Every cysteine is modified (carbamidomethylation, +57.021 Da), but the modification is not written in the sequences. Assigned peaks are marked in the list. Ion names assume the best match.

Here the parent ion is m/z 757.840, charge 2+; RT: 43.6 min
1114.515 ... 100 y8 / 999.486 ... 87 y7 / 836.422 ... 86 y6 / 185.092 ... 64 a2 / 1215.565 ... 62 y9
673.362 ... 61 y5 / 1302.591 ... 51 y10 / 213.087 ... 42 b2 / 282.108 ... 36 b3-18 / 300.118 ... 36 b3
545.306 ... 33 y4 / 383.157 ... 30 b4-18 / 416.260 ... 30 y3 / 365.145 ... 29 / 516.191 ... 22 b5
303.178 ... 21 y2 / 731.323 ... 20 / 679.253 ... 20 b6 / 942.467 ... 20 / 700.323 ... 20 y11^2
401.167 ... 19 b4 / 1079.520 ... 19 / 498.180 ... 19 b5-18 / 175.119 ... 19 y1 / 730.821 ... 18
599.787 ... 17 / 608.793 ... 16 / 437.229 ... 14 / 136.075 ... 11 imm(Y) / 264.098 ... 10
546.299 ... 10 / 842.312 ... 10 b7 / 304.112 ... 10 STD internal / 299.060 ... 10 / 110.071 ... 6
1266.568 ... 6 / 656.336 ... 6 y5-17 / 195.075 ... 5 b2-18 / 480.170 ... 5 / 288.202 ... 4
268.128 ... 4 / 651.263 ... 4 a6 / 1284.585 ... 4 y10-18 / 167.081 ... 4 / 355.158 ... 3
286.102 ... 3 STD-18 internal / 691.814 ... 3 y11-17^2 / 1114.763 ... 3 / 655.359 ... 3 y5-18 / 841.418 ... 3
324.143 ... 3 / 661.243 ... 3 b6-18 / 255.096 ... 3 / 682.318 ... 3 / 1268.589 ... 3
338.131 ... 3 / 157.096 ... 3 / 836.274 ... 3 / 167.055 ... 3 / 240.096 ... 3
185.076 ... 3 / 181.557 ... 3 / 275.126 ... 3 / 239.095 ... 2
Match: DPSTDYYQELQR
ID confidence: confident, 99%
Molecular formula: C65H95N17O25
Matched intensity: 78%
Bonds covered: 11 of 11
Species: Homo sapiens
Measured neutral mass: 1513.665 Da
Order not shown by the fragments: none

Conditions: Sample: Homo sapiens. Peptide fragmentation: HCD.